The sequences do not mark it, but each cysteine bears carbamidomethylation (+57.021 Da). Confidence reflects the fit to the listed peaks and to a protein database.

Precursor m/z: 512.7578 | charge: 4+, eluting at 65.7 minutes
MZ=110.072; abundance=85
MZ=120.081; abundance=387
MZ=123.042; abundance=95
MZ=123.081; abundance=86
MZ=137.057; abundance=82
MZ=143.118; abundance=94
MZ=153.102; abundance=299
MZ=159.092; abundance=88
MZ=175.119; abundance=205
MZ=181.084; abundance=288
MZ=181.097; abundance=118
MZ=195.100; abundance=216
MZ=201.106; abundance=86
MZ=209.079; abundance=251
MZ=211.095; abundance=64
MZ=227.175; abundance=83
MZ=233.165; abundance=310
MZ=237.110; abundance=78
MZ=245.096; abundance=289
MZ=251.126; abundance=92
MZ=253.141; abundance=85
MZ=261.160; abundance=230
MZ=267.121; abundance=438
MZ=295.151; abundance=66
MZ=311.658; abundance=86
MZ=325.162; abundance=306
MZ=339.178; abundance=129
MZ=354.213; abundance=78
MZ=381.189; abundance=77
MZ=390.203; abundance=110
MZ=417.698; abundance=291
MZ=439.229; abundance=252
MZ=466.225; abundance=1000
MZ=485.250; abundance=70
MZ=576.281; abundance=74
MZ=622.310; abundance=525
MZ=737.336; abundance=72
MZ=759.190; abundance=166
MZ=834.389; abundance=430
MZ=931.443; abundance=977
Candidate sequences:
1. LFEWLIAPM[Oxidation]PPDHFYR: 99%
PTMs: oxidation on M9; Chemical formula: C100H138N22O23S; Monoisotopic mass: 2047.0026 Da; Backbone bonds with an ion: 9 of 15; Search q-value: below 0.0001; Protein match: Ribosomal oxygenase 1 (RIOX1, Q9H6W3); Residues the ladder does not order: L1-F2, L5-M9, F14-Y15
Fragment assignments:
ion	m/z
imm. H	110.072
imm. F	120.081
imm. W	159.092
y_1	175.119
int LI	227.175
a_2	233.165
int PM[Oxidation]	245.096
b_2	261.160
y_4 2+	311.658
b_3	390.203
y_6 2+	417.698
y_7 2+	466.225
y_3	485.250
b_4	576.281
y_4	622.310
y_5	737.336
y_6	834.389
y_7	931.443

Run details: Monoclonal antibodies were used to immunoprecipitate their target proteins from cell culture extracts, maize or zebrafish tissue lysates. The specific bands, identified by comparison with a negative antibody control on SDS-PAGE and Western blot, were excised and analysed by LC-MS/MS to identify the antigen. Enzymatic digestion was performed using trypsin. Dissociation method: HCD.